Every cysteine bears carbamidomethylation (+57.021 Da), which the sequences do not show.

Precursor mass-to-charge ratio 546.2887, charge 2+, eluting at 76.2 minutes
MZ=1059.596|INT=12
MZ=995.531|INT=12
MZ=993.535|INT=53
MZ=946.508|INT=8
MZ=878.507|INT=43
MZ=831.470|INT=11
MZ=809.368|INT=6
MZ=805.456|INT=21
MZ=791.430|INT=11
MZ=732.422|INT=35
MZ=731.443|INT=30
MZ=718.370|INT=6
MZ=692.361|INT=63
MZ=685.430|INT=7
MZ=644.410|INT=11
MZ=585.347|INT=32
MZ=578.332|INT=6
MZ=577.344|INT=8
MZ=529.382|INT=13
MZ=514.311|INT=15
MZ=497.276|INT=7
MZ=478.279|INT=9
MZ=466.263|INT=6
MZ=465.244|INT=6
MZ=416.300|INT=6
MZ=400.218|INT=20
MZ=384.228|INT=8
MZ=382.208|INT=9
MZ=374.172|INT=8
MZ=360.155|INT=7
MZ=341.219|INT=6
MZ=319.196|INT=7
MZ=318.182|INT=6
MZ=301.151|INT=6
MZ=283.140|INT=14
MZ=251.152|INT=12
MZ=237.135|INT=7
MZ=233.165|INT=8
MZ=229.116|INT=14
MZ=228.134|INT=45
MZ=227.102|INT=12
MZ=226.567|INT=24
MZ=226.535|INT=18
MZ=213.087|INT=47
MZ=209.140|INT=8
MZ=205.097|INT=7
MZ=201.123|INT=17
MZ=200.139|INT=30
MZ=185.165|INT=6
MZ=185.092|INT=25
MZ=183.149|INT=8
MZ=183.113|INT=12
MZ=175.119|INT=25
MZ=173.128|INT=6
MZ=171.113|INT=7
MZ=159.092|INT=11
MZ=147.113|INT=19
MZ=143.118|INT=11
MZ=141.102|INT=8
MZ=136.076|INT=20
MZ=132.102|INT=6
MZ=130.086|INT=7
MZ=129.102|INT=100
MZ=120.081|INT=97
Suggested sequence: GDKVPEFTAK
How sure: firm
PTMs: none; Matched intensity: 37%; Backbone bonds with an ion: 6 of 9; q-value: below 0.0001; Source protein: Peroxiredoxin (Ferpe_1805, H9UEB5); Residues: 7-16
Peak labels:
MZ=1059.596|INT=12 <?>
MZ=995.531|INT=12 <?>
MZ=993.535|INT=53 <?>
MZ=946.508|INT=8 <?>
MZ=878.507|INT=43 <?>
MZ=831.470|INT=11 <?>
MZ=809.368|INT=6 <?>
MZ=805.456|INT=21 <?>
MZ=791.430|INT=11 <y(7)>
MZ=732.422|INT=35 <?>
MZ=731.443|INT=30 <?>
MZ=718.370|INT=6 <?>
MZ=692.361|INT=63 <y(6)>
MZ=685.430|INT=7 <?>
MZ=644.410|INT=11 <?>
MZ=585.347|INT=32 <?>
MZ=578.332|INT=6 <?>
MZ=577.344|INT=8 <?>
MZ=529.382|INT=13 <?>
MZ=514.311|INT=15 <?>
MZ=497.276|INT=7 <b(5)>
MZ=478.279|INT=9 <?>
MZ=466.263|INT=6 <y(4)>
MZ=465.244|INT=6 <?>
MZ=416.300|INT=6 <?>
MZ=400.218|INT=20 <b(4)>
MZ=384.228|INT=8 <?>
MZ=382.208|INT=9 <b(4)-H2O>
MZ=374.172|INT=8 <int PEF>
MZ=360.155|INT=7 <?>
MZ=341.219|INT=6 <?>
MZ=319.196|INT=7 <y(3)>
MZ=318.182|INT=6 <?>
MZ=301.151|INT=6 <b(3)>
MZ=283.140|INT=14 <b(3)-H2O>
MZ=251.152|INT=12 <?>
MZ=237.135|INT=7 <?>
MZ=233.165|INT=8 <?>
MZ=229.116|INT=14 <?>
MZ=228.134|INT=45 <?>
MZ=227.102|INT=12 <?>
MZ=226.567|INT=24 <?>
MZ=226.535|INT=18 <?>
MZ=213.087|INT=47 <?>
MZ=209.140|INT=8 <?>
MZ=205.097|INT=7 <?>
MZ=201.123|INT=17 <y(2)-NH3>
MZ=200.139|INT=30 <y(2)-H2O>
MZ=185.165|INT=6 <?>
MZ=185.092|INT=25 <?>
MZ=183.149|INT=8 <?>
MZ=183.113|INT=12 <?>
MZ=175.119|INT=25 <?>
MZ=173.128|INT=6 <?>
MZ=171.113|INT=7 <?>
MZ=159.092|INT=11 <?>
MZ=147.113|INT=19 <y(1)>
MZ=143.118|INT=11 <?>
MZ=141.102|INT=8 <?>
MZ=136.076|INT=20 <?>
MZ=132.102|INT=6 <?>
MZ=130.086|INT=7 <y(1)-NH3>
MZ=129.102|INT=100 <y(1)-H2O>
MZ=120.081|INT=97 <imm F>

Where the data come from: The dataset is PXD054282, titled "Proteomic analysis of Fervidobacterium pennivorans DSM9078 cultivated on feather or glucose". Source organism: Fervidobacterium pennivorans DSM 9078. Recorded for this sample: strain: DSM 9078; genome: CP003260. Enzymatic digestion was performed using trypsin. The instrument in this experiment was Orbitrap Exploris 480.